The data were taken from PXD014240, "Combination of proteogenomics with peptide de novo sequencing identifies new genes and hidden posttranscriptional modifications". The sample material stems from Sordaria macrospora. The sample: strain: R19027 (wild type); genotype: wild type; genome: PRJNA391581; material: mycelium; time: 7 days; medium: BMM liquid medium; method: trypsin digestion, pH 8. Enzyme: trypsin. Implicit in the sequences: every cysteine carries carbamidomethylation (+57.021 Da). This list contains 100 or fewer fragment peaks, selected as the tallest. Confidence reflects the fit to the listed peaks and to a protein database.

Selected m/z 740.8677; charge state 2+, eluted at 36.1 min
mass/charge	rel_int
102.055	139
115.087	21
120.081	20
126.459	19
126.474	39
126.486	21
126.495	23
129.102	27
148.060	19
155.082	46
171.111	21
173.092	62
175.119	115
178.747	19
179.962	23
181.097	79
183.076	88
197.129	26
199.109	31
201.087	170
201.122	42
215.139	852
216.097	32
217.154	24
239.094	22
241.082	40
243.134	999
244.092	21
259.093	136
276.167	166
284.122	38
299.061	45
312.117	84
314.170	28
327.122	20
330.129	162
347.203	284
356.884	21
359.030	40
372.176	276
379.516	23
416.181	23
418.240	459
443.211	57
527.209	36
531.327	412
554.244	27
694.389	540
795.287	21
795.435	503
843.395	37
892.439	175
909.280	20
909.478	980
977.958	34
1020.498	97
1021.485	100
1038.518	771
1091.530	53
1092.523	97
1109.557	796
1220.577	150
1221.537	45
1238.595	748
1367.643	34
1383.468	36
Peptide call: LEEAENTYLAATR (prob. 99%)
Precursor mass error: +0.2 ppm
Protein match: Uncharacterized protein (SMACR_08610, A0A8S8ZIB3)
Protein's organism: Sordaria macrospora
Observed mass: 1479.721 Da
Ion assignments: 102.055 -> imm E, 155.082 -> int AT-H2O, 173.092 -> int AT, 175.119 -> y1, 183.076 -> int EA-H2O, 201.087 -> int EA, 215.139 -> a2, 216.097 -> int NT, 241.082 -> int EE-H2O, 243.134 -> b2, 244.092 -> int EN, 259.093 -> int EE, 276.167 -> y2, 312.117 -> int EEA-H2O, 330.129 -> int EEA, 347.203 -> y3, 372.176 -> b3, 418.240 -> y4, 443.211 -> b4, 531.327 -> y5, 554.244 -> b5-H2O, 694.389 -> y6, 795.435 -> y7, 909.478 -> y8, 1021.485 -> y9-NH3, 1038.518 -> y9, 1092.523 -> y10-NH3, 1109.557 -> y10, 1238.595 -> y11, 1367.643 -> y12